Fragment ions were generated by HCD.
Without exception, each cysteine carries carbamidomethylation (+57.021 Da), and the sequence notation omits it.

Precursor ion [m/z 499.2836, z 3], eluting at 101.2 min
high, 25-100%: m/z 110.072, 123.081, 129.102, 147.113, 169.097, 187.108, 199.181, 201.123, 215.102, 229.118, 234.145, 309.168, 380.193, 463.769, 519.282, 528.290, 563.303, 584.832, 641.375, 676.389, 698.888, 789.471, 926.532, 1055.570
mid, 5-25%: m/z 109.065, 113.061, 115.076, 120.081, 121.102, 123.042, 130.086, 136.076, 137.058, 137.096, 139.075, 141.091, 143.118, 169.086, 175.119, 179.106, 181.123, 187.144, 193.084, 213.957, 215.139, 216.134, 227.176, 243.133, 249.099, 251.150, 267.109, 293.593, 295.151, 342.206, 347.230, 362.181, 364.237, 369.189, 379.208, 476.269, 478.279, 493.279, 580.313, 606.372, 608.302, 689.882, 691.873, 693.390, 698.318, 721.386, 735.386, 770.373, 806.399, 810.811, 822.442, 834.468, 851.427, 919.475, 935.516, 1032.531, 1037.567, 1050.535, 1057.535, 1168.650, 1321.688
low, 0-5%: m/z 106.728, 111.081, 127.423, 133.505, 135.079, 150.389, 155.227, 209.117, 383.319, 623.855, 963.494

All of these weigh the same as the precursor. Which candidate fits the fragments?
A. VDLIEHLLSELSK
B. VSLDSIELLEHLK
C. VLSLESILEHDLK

Option A, VDLIEHLLSELSK.

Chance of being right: 0.99
Peak identities: {"110.07": "immonium H", "129.10": "y1-H2O+", "130.09": "y1-NH3+", "147.11": "y1+", "187.11": "a2+", "199.18": "LI-CO internal", "201.12": "LS internal", "215.10": "b2+", "215.14": "IE-CO internal", "216.13": "y2-H2O+", "227.18": "LI internal", "229.12": "DL internal", "234.15": "y2+", "243.13": "IE internal", "249.10": "EH-H2O internal", "251.15": "HL internal", "267.11": "EH internal", "347.23": "y3+", "362.18": "IEH-H2O internal", "364.24": "HLL internal", "380.19": "IEH internal", "463.77": "y8++", "476.27": "y4+", "493.28": "prec-H2O+++", "519.28": "y9-H2O++", "528.29": "y9++", "563.30": "y5+", "584.83": "y10++", "641.38": "y11++", "676.39": "y6+", "689.88": "y12-H2O++", "698.89": "y12++", "789.47": "y7+", "926.53": "y8+", "1037.57": "y9-H2O+", "1055.57": "y9+", "1168.65": "y10+"}